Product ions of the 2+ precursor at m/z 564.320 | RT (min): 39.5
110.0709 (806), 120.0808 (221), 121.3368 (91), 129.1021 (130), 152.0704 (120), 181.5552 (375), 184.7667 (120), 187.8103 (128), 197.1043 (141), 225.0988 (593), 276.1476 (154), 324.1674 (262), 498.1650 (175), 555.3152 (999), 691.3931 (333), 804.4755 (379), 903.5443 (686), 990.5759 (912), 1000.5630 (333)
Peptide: HSVINVFVGR
Confidence in the match: 99%
PTMs: none; Monoisotopic mass: 1126.6247 Da; Share of listed intensity explained: 79%; Cleavages seen: 5 of 9; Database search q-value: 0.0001; Protein's organism: Homo sapiens; Neutral mass: 1126.625 Da; Order not fixed by the main ion series: V6-R10
Ions assigned:
110.0709 806 imm. H
120.0808 221 imm. F
121.3368 91 ?
129.1021 130 ?
152.0704 120 ?
181.5552 375 ?
184.7667 120 ?
187.8103 128 ?
197.1043 141 a2
225.0988 593 b2
276.1476 154 b5(2+)
324.1674 262 b3
498.1650 175 ?
555.3152 999 precursor-H2O(2+)
691.3931 333 y6
804.4755 379 y7
903.5443 686 y8
990.5759 912 y9
1000.5630 333 ?

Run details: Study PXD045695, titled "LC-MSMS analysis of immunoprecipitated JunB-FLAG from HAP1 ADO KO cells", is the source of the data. The biological source of the sample is Homo sapiens. Cleaved with trypsin. Fragmentation was carried out by HCD, with Orbitrap Eclipse as the instrument.